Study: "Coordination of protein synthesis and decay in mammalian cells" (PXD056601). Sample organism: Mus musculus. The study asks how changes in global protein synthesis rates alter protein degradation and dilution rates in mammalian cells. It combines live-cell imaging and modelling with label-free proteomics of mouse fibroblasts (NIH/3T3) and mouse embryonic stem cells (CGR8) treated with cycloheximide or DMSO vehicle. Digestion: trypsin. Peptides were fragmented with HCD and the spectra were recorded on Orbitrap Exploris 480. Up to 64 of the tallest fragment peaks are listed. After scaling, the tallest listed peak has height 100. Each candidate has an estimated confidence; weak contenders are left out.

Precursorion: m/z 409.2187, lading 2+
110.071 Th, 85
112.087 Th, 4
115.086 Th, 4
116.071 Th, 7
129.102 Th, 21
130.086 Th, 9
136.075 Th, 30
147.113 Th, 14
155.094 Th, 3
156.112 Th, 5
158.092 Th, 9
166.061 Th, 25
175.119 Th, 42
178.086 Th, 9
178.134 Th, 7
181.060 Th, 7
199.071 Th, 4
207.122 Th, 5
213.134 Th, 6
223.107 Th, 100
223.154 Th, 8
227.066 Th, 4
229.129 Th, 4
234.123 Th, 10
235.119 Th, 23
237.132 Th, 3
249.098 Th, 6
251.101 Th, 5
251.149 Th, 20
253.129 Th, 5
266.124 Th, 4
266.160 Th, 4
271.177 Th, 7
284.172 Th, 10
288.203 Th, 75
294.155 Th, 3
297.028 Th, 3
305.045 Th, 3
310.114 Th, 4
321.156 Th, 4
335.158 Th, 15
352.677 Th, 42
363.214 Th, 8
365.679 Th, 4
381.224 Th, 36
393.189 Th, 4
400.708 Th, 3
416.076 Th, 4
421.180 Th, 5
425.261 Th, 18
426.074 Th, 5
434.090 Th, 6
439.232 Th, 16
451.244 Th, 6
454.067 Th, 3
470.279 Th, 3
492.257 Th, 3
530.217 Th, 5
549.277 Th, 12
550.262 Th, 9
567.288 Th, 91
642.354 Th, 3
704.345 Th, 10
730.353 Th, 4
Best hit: LHGEPHK
Match confidence: 45%
Lower-ranked matches: HLGEPHK (30%)
Two adjacent residues could be the other way round.
Neutral mass: 816.423 Da
Explained peaks under the best match: 567.288 y5+, 110.071 Imm-H, 352.677 y6++, 381.224 y3+, 129.102 y1-H2O+, 251.149 b2+, 147.113 y1+, 549.277 y5-H2O+, 704.345 y6+, 284.172 y2+, 550.262 y5-NH3+, 130.086 y1-NH3+, 223.154 a2+, 363.214 y3-H2O+, 421.180 int(HGEP), 266.160 y2-H2O+, 492.257 y4-H2O+, 400.708 precursor-NH3++